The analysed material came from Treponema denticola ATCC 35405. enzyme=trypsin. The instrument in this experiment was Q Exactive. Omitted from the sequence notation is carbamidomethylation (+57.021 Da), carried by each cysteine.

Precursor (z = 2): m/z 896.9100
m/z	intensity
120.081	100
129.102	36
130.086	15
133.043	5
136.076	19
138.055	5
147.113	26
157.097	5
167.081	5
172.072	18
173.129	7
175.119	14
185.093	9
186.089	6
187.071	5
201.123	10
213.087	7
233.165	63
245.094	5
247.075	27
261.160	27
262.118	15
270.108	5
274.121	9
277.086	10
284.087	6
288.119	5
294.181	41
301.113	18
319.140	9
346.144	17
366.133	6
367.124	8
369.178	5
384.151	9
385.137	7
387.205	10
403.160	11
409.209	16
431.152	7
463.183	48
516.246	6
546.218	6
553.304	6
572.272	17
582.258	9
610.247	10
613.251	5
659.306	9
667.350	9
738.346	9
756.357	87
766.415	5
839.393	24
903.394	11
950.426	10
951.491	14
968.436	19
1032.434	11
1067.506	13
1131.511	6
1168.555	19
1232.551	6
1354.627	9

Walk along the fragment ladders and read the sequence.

Given a precursor m/z of 896.9100 and a charge of 2+, the neutral mass equals 1791.805 Da.

y ions, from the C-terminus, starting at water plus a proton (19.018):
y1 147.113: +128.095 = K
y2 294.181: +147.068 = F
y3 409.209: +115.028 = D
y4 572.272: +163.063 = Y
y5 659.306: +87.034 = S
y6 756.357: +97.051 = P
y7 903.394: +147.037 = M(+15.99)
y8 1032.434: +129.040 = E
y9 1131.511: +99.077 = V
y10 1232.551: +101.040 = T
Subtracting the last y ion from MH+: 560.26 = a gap that this step does not resolve

Combined: [gap 560.26]TVEM[Oxidation]PSYDFK. These steps give only the mass of each gap.

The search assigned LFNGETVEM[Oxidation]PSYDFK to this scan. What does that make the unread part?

LFNGE weighs 560.259, for the gap of 560.26.
Total: 1791.803 Da calculated, 1791.805 Da from the precursor.

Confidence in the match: 99%
Assigned peaks: immonium F 120.08 | y1-H2O 129.10 | y1-NH3 130.09 | immonium Y 136.08 | y1 147.11 | int PS-CO 157.10 | int PS-H2O 167.08 | int NG 172.07 | int TV-CO 173.13 | int PS 185.09 | int GE 187.07 | int TV 201.12 | a2 233.17 | int M[Oxidation]P 245.09 | b2 261.16 | int FN 262.12 | int GET-H2O 270.11 | int EM[Oxidation] 277.09 | int GET 288.12 | y2 294.18 | int NGE 301.11 | int FNG 319.14 | int SYD 366.13 | y3 409.21 | int PSYD 463.18 | y4 572.27 | int PSYDF 610.25 | y5 659.31 | y6-H2O 738.35 | y6 756.36 | y7-CH4SO 839.39 | y7 903.39 | y8-CH4SO 968.44 | y8 1032.43 | y9-CH4SO 1067.51 | y9 1131.51 | y10-CH4SO 1168.56 | y10 1232.55
Likely interfering peptide: MDVIGNNVANVNTTGFK, charge 2, m/z 897.45; its peaks: b2 247.08 | b3 346.14 | b5 516.25 | y7 766.42 | y9 951.49